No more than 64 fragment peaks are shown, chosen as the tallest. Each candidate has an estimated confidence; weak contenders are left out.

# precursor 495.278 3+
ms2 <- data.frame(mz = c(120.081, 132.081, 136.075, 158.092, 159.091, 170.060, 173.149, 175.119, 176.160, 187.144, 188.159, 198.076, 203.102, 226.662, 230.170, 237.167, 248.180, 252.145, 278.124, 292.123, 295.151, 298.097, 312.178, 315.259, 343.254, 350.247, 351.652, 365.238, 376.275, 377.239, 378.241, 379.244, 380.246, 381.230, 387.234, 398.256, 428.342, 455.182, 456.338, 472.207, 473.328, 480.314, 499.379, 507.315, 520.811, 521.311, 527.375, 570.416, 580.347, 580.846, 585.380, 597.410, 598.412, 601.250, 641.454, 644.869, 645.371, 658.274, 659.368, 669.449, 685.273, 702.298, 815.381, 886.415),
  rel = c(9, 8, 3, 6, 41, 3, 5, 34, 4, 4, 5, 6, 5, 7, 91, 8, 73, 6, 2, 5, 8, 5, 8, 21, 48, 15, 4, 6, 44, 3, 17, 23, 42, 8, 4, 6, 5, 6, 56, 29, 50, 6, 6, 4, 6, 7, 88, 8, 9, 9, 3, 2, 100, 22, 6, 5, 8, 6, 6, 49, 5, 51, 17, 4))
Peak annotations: 175.119 y1 | 312.178 y2 | 472.207 y3 | 601.250 y4 | 702.298 y5 | 351.652 y5²⁺ | 815.381 y6 | 886.415 y7 | 343.254 b1 | 456.338 b2 | 527.375 b3 | 598.412 b4 | 669.449 b5 | 158.092 y1-NH3 | 295.151 y2-NH3 | 455.182 y3-NH3 | 292.123 y4-H2O²⁺ | 685.273 y5-NH3 | 315.259 a1 | 428.342 a2 | 499.379 a3 | 570.416 a4 | 641.454 a5 | 298.097 internal-C(+57.02)H | 230.170 tag ion
Matches:
#1 (+229.16)-ILAAALTEC(+57.02)HR (prob. 99%)
Mods: a TMT 6/10/11-plex tag on the N-terminus and carbamidomethylation on C9
Chemical formula: C61[13C]4H111N18[15N]O18S
Explained intensity: 59%
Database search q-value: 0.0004

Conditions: Organism(s): Homo sapiens. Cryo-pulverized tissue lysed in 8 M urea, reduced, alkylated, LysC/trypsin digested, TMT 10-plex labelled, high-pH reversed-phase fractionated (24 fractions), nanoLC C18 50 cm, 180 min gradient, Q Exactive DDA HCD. Sample details: material: lung tissue; clinical group: never-smoker lung adenocarcinoma without EGFR or ALK alteration; extract: tryptic peptides, high-pH reversed-phase fraction, global proteome; fraction: 22. Digestion was done with trypsin. Note that the data were acquired on Q Exactive with HCD fragmentation.